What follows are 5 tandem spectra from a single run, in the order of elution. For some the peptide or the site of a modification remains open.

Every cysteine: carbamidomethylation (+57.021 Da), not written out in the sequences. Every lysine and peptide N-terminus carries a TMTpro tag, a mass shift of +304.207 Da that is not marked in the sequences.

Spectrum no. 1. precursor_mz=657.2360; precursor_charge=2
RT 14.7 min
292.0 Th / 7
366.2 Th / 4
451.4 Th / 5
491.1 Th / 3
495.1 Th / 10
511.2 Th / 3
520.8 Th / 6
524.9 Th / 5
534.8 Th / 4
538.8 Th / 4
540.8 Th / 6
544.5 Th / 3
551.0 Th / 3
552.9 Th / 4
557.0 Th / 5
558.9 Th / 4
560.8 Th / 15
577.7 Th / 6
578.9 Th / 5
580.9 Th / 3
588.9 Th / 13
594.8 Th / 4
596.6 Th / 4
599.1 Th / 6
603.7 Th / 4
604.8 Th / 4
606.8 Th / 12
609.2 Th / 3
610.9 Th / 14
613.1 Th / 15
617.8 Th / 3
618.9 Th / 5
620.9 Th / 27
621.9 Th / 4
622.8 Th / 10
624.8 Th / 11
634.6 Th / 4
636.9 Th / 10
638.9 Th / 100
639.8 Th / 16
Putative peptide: unknown

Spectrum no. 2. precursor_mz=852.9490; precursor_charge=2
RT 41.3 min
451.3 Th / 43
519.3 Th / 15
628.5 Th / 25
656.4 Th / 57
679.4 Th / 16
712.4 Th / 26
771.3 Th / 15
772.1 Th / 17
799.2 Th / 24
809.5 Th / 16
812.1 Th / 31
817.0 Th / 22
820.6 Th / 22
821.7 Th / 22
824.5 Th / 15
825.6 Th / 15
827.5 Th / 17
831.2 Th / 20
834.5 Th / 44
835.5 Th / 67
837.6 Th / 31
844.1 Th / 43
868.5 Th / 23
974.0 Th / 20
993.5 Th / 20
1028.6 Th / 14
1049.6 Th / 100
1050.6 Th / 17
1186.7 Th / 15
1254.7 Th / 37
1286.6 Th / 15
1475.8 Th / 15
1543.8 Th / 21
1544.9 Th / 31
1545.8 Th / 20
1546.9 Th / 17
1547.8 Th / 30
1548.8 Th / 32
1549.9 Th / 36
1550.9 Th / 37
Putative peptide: unidentified

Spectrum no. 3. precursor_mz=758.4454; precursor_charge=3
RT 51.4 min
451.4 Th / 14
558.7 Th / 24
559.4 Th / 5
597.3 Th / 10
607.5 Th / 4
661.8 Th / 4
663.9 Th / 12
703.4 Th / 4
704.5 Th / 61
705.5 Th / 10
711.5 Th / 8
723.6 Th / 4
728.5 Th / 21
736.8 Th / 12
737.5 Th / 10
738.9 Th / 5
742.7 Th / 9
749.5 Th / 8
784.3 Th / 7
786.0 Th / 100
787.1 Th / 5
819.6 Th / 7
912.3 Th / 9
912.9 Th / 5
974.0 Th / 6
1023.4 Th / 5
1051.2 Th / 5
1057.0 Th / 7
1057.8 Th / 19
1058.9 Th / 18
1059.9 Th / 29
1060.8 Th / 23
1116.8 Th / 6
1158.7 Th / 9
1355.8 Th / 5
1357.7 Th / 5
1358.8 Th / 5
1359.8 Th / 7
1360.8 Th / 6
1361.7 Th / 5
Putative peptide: KNVMEDPFPRK (more likely than not, 65%)
Ion assignments: y3 = 704.5; y1 = 451.4; b6++ = 663.9; b1 = 737.5; y7++ or b5-H2O++ = 597.3; y3 isotope = 705.5; b10++ = 912.3; y2 = 607.5

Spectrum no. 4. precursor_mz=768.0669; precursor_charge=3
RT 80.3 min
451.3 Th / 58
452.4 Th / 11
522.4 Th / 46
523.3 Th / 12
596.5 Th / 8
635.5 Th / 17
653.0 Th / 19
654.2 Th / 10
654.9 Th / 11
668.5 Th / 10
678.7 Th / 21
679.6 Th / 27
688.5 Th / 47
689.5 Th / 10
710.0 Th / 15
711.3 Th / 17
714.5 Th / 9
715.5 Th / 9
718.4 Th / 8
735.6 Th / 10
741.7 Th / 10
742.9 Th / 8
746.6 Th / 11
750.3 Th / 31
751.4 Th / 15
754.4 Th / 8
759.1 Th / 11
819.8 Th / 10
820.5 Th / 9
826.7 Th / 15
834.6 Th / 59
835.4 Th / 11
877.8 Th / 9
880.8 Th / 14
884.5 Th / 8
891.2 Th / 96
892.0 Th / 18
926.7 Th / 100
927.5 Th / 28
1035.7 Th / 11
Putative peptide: YEGYCVDLAYEIAK (highly likely, 90%)
Modified residues: only the fixed ones | Bonds covered: 6 of 13 | Protein: Glutamate receptor 3 (GRIA3, P42263) | Residues: 451-464 | Order not fixed by the main ion series: Y1-D7, Y10-E11
Ion assignments: b13++ = 926.7; b12++ = 891.2; b11++ = 834.6; y1 = 451.3; b9++ = 688.5; y2 = 522.4; b9-H2O++ = 679.6; b8++ = 653.0; y3 = 635.5; y2 isotope = 523.3; y4-H2O = 746.6; y1 isotope = 452.4; b7++ = 596.5

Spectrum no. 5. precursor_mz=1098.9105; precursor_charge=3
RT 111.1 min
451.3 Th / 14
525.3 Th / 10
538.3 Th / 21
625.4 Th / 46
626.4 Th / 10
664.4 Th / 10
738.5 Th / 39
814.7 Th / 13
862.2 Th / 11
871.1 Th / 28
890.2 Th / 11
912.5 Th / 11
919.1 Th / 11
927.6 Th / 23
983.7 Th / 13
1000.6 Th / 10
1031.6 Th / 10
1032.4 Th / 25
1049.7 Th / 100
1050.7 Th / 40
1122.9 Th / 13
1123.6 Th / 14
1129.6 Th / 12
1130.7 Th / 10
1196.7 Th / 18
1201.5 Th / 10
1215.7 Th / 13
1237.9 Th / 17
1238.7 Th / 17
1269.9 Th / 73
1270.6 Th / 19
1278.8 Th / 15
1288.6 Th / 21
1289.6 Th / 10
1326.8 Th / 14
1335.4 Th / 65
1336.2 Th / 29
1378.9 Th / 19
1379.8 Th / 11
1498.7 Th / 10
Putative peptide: no confident match

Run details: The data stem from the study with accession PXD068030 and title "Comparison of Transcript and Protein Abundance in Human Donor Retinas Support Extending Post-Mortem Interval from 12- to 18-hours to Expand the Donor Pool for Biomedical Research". Organism(s): Homo sapiens. Sample conditions: material: retina (macular punch inferior to fovea); mixed in multiplex: post-mortem interval 12 h and 18 h, 7 donors; fraction: high pH fraction 26% acetonitrile. The peptides result from digestion with trypsin. Fragmentation was carried out by CID, with Orbitrap Eclipse as the instrument. Expect fragment mass errors of up to 0.5 m/z.